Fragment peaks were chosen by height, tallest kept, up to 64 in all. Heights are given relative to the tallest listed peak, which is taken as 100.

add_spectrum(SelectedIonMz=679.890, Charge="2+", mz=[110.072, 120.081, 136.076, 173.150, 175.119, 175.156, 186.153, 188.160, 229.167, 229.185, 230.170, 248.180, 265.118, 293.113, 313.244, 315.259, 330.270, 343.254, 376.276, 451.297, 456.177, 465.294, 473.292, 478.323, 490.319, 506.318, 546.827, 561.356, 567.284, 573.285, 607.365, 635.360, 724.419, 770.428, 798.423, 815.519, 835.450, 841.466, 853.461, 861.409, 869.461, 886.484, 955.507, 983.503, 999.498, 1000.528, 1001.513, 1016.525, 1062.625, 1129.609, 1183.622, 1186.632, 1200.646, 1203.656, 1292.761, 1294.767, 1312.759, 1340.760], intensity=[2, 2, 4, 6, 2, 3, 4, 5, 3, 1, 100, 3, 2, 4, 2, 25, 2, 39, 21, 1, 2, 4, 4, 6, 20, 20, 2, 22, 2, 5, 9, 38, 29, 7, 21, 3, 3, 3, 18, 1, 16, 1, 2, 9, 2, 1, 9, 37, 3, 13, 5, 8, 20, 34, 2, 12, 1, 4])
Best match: (tmt)-LYEYANK(tmt)
Confidence: 99%
Share of listed intensity explained: 73% | Cleavages seen: 6 of 6 | Order not shown by the fragments: none
What each peak is:
136.076  Imm-Y
230.170  whole tag
265.118  internal-YE-CO
293.113  internal-YE
315.259  a1
343.254  b1
376.276  y1
456.177  internal-YEY
473.292  y2-NH3
478.323  a2
490.319  y2
506.318  b2
561.356  y3
607.365  a3
635.360  b3
724.419  y4
770.428  a4
798.423  b4
835.450  y5-H2O
841.466  a5
853.461  y5
869.461  b5
955.507  a6
983.503  b6
999.498  y6-NH3
1016.525  y6

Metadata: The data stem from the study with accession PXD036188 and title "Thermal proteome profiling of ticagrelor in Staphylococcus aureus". The biological material was derived from Staphylococcus aureus. Experimental condition: tmt mix: ticagrelor doses and temperatures (2D thermal proteome profiling). Peptides were produced with trypsin as the protease. Measurements were performed with Q Exactive as the instrument.